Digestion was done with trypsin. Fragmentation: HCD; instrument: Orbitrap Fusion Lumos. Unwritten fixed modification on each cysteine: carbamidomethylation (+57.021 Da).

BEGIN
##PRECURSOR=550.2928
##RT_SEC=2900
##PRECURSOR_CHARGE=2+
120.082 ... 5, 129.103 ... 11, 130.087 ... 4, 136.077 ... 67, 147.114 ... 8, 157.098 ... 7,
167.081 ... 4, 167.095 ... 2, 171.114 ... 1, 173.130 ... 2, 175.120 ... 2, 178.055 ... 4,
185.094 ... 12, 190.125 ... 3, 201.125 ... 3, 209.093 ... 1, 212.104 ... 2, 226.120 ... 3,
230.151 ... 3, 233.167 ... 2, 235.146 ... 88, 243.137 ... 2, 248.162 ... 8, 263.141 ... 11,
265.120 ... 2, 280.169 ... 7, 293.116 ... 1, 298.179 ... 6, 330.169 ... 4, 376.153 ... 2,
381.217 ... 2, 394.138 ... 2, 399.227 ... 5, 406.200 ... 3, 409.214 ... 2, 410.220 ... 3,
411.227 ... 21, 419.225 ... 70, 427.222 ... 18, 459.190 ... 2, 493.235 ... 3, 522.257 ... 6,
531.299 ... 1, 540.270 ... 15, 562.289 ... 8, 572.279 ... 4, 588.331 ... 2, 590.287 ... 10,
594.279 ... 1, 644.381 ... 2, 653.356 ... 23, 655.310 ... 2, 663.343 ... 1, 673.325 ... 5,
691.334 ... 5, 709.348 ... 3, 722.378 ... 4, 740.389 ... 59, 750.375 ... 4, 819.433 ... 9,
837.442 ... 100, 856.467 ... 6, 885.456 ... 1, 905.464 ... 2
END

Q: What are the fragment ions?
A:
y1 +K: 147.114
y2 +T: 248.162
y3 +Y: 411.227
y4 +E: 540.270
y5 +I: 653.356
y6 +S: 740.389
y7 +P: 837.442
y7^2+: 419.225
b2 +YV: 263.141
y1-H2O: 129.103
y1-NH3: 130.087
y2-H2O: 230.151
y4-H2O: 522.257
y6-H2O: 722.378
y7-H2O: 819.433
y7-H2O^2+: 410.220
a2: 235.146
int. PS-CO: 157.098
int. SI-CO: 173.130
int. PS: 185.094
int. SI: 201.125
int. IE: 243.137
int. YT: 265.120
int. PSI-H2O: 280.169
int. EY: 293.116
int. PSI: 298.179
int. SIE: 330.169
int. IEY: 406.200
int. PSIE: 427.222
int. SIEY: 493.235
int. PSIEY: 590.287
int. PSIEYT: 691.334
immonium Y: 136.077

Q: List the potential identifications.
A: YVPSIEYTK
How sure: secure
Not ruled out: nothing close

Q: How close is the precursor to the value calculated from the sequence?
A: The deviation from the calculated m/z of 550.2871 is +10.3 ppm.

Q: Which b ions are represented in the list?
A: b2.